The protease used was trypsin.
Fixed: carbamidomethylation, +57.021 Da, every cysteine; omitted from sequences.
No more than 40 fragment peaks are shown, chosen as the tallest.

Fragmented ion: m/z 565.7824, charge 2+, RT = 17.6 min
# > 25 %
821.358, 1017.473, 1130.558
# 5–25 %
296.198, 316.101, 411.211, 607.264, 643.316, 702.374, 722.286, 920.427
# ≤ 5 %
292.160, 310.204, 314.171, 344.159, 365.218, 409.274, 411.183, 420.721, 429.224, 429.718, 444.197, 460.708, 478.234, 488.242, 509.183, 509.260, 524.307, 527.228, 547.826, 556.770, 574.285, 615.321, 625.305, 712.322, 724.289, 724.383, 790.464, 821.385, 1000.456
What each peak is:
* 444.197 = y3 +KHC
* 607.264 = y4 +Y
* 722.286 = y5 +D
* 821.358 = y6 +V
* 411.183 = y6++
* 920.427 = y7 +V
* 1017.473 = y8 +P
* 409.274 = b4
* 524.307 = b5 +D
* 1000.456 = y8-NH3
* 1130.558 = prec
* 296.198 = PVV internal
* 314.171 = VVD internal
* 429.224 = YKH internal
* 574.285 = PVVDY internal
* 702.374 = PVVDYK internal
Proposed peptides: {"LPVVDYKHC": "99%"}
PTMs: only the fixed ones | Elemental formula: C51H79N13O14S | Theoretical neutral mass: 1129.5590 Da | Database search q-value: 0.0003 | Protein's organism: Homo sapiens | Measured neutral mass: 1129.550 Da